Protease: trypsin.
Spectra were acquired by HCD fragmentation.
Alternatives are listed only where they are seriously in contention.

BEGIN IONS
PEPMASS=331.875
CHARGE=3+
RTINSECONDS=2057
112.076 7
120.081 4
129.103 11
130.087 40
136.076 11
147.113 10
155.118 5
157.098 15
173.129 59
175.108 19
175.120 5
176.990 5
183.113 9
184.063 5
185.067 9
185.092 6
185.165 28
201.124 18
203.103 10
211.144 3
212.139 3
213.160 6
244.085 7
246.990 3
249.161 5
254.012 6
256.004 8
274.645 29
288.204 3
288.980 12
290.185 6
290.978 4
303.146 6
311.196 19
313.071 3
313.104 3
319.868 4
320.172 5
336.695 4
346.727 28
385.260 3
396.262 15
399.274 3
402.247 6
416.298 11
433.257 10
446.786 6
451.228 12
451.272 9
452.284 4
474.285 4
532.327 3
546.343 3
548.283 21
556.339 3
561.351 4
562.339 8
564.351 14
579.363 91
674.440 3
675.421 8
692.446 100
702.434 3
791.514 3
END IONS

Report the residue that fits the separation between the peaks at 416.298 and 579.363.
The residue matching the gap of 163.065 is tyrosine (Y), residue mass 163.063.

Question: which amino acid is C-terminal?
Lysine (K)

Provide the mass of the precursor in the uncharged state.
Mass (neutral) 992.603 Da, computed as (m/z − 1.00728) × 3.

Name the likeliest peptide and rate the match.
#1 TTVLYRLK, almost certain

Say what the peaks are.
m/z 129.103: y1-H2O
m/z 130.087: y1-NH3
m/z 136.076: immonium Y
m/z 147.113: y1
m/z 173.129: int TV-CO
m/z 175.108: a2
m/z 183.113: int TV-H2O
m/z 185.092: b2-H2O
m/z 185.165: int VL-CO
m/z 201.124: int TV
m/z 203.103: b2
m/z 213.160: int VL
m/z 290.185: y4^2+
m/z 320.172: int YR
m/z 346.727: y5^2+
m/z 396.262: y6^2+
m/z 399.274: y3-NH3
m/z 416.298: y3
m/z 433.257: int LYR
m/z 446.786: y7^2+
m/z 532.327: int VLYR
m/z 546.343: int LYRL
m/z 561.351: y4-H2O
m/z 562.339: y4-NH3
m/z 579.363: y4
m/z 675.421: y5-NH3
m/z 692.446: y5
m/z 791.514: y6

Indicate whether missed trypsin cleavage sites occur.
Cleavage was missed after R6, for a total of 1.